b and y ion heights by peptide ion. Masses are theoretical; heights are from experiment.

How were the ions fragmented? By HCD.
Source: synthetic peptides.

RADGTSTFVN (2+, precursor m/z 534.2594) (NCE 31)
* '133.061': 225 "y1"
* '232.129': 87 "y2"
* '251.124': 8 "b5^2"
* '343.172': 40 "b3"
* '345.164': 23 "b7^2"
* '400.194': 13 "b4"
* '418.698': 21 "b8^2"
* '468.233': 9 "b9^2"
* '501.242': 61 "b5"
* '588.274': 89 "b6"
* '689.321': 586 "b7"
* '836.390': 1000 "b8"
* '935.458': 171 "b9"

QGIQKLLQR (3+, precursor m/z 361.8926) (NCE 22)
* '152.092': 6 "y2^2"
* '175.119': 109 "y1"
* '186.087': 28 "b2"
* '208.634': 46 "y3^2"
* '265.176': 102 "y4^2"
* '278.166': 2 "b5^2"
* '299.171': 143 "b3"
* '303.178': 700 "y2"
* '329.224': 687 "y5^2"
* '334.708': 9 "b6^2"
* '391.250': 3 "b7^2"
* '393.253': 287 "y6^2"
* '416.262': 1000 "y3"
* '449.795': 137 "y7^2"
* '455.279': 13 "b8^2"
* '478.306': 346 "y8^2"
* '529.346': 398 "y4"
* '555.325': 15 "b5"
* '657.441': 86 "y5"
* '668.409': 5 "b6"
* '781.493': 3 "b7"
* '785.499': 16 "y6"

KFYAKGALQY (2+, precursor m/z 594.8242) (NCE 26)
* '182.081': 250 "y1"
* '276.171': 217 "b2"
* '310.140': 261 "y2"
* '423.224': 66 "y3"
* '439.234': 274 "b3"
* '440.258': 120 "b8^2"
* '504.287': 596 "b9^2"
* '510.271': 172 "b4"
* '551.282': 41 "y5"
* '638.366': 185 "b5"
* '679.377': 173 "y6"
* '750.414': 259 "y7"
* '766.425': 174 "b7"
* '879.509': 596 "b8"
* '913.478': 1000 "y8"
* '1007.567': 181 "b9"
* '1060.546': 966 "y9"